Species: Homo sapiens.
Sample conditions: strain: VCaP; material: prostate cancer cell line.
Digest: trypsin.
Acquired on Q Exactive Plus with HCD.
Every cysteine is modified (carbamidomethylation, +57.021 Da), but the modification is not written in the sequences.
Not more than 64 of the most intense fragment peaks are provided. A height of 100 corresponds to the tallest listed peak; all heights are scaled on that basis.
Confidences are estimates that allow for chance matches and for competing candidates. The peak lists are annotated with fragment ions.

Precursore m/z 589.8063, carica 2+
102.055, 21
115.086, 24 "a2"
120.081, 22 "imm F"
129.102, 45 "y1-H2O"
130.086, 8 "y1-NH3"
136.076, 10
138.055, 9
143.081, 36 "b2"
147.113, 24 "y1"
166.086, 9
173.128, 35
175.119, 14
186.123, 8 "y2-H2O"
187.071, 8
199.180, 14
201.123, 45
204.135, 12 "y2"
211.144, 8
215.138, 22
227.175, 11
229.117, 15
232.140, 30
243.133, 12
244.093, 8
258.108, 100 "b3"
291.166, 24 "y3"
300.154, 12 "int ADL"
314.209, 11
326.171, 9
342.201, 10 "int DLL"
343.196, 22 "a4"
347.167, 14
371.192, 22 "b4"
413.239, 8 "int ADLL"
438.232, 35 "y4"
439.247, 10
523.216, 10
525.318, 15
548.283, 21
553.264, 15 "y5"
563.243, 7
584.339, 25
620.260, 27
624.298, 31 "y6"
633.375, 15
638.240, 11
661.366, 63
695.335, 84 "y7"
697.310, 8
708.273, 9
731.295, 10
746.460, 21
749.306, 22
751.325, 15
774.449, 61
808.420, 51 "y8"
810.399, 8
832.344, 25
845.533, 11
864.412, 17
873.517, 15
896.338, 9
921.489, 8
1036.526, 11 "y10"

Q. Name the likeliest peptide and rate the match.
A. AADLLAADFSGK
Conf.: confident
Probable second peptide in the scan: RDYLLLVM[Oxidation]EGTDDGR, 3+, precursor 590.29. Ions: y1 175.119, y2 232.140, y3 347.167, b4 548.283, y5 563.243, y6 620.260, b5 661.366, y7 749.306, b6 774.449, b7 873.517, y8 896.338